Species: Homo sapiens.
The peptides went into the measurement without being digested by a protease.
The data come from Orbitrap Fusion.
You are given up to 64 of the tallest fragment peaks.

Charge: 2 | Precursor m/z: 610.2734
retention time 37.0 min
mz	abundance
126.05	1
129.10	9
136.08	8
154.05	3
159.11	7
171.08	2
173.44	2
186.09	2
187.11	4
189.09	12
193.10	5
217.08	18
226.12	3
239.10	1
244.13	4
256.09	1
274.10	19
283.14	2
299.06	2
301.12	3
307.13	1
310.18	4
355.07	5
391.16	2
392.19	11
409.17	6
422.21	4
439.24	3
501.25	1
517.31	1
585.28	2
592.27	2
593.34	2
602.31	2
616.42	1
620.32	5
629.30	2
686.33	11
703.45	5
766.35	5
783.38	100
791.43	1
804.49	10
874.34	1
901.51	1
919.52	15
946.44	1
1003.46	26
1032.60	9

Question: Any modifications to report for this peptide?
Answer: The answer is no.

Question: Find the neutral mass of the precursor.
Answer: Multiplying (m/z − 1.00728) by 2 gives a neutral mass of 1218.532 Da.

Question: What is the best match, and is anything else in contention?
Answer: SEGYPGQRYY
Conf.: 0.99
Could also be: none in contention

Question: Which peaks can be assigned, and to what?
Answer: 136.08 immonium Y | 186.09 internal-GQ | 189.09 a2 | 217.08 b2 | 256.09 b3-H2O | 274.10 b3 | 283.14 internal-PGQ | 392.19 y6^2 | 439.24 internal-PGQR | 501.25 y3 | 602.31 internal-PGQRY | 629.30 y4 | 686.33 y5 | 766.35 y6-NH3 | 783.38 y6 | 946.44 y7 | 1003.46 y8
Looks chimeric with: SVIDTSTIVRK, 2+, precursor 609.86. Ions: 187.11 b2 | 616.42 y5 | 703.45 y6 | 804.49 y7 | 919.52 y8 | 1032.60 y9